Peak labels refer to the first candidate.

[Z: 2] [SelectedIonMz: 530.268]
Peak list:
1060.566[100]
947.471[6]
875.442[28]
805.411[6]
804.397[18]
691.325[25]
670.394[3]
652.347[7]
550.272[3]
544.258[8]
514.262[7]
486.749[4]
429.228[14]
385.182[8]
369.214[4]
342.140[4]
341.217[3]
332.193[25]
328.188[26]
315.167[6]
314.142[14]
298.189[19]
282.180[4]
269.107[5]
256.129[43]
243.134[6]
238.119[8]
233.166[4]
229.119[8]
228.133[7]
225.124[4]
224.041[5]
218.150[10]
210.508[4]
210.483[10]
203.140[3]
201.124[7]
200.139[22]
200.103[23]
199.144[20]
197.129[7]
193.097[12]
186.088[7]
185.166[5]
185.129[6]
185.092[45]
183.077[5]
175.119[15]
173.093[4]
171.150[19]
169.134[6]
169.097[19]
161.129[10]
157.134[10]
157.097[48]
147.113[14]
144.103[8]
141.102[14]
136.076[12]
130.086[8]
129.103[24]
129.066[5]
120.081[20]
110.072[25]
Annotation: -
Proposed peptide: unidentified

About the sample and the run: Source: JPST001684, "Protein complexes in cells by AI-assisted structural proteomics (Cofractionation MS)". Organism: Bacillus subtilis subsp. subtilis str. 168. The sample: strain: 168. Enzymatic digestion was performed using trypsin. Tandem mass spectra were obtained on Q Exactive.